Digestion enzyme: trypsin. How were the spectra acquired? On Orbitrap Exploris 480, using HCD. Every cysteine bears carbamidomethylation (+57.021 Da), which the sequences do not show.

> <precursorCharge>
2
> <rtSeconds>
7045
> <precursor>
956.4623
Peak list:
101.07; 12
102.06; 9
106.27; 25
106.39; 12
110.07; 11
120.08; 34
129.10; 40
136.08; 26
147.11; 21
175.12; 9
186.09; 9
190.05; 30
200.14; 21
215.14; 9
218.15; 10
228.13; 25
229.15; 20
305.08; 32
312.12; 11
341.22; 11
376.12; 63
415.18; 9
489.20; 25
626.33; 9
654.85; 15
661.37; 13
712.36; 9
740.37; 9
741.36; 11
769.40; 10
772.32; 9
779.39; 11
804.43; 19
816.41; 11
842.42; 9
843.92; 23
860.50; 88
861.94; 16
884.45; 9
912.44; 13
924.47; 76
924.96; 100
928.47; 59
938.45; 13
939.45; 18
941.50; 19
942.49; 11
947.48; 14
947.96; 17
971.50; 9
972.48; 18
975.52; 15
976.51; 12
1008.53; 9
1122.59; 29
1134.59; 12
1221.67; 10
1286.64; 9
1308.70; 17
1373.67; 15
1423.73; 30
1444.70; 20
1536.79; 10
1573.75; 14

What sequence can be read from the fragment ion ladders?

For the precursor at m/z 956.4623 in charge state 2+, the neutral mass is 1910.910 Da.

The y series goes from the C-terminus, and its starting value is water plus a proton (19.018):
y1 147.11: +128.09 = K
y2 218.15: +71.04 = A
y? 860.50: +642.35 = an open gap
y? 975.52: +115.02 = D
y? 1122.59: +147.07 = F
y? 1221.67: +99.08 = V
y? 1308.70: +87.03 = S
y? 1423.73: +115.03 = D
Remainder from the last y ion to MH+: 488.19 = an open gap

b series, read from the N-terminus, beginning at a proton (1.007):
b1 190.05: +189.04 = M(+15.99) with the terminal +42.01
b2 305.08: +115.03 = D
b3 376.12: +71.04 = A
b4 489.20: +113.08 = L/I

That gives [+42.0106]-M[+15.9949]DALDSVFD[642.35 Da]AK; these steps do not settle the rest. Read L as L or I.

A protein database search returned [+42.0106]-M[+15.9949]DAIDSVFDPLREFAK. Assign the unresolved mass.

642.35 Da is PLREF, whose residues add up to 642.349.
Peptide mass: 1910.908 Da (calculated).

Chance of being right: 0.99
Ion assignments:
m/z 102.06: imm. E
m/z 120.08: imm. F
m/z 129.10: y(1)-H2O
m/z 147.11: y(1)
m/z 190.05: b(1)
m/z 200.14: y(2)-H2O
m/z 218.15: y(2)
m/z 305.08: b(2)
m/z 312.12: b(3)-CH4SO
m/z 376.12: b(3)
m/z 415.18: internal DAID
m/z 489.20: b(4)
m/z 654.85: y(11)++
m/z 712.36: y(12)++
m/z 772.32: b(7)-H2O
m/z 804.43: y(14)++
m/z 860.50: y(7)
m/z 861.94: y(15)++
m/z 924.47: p-CH4SO++
m/z 924.96: p-CH4SO++ isotope
m/z 975.52: y(8)
m/z 1122.59: y(9)
m/z 1221.67: y(10)
m/z 1308.70: y(11)
m/z 1423.73: y(12)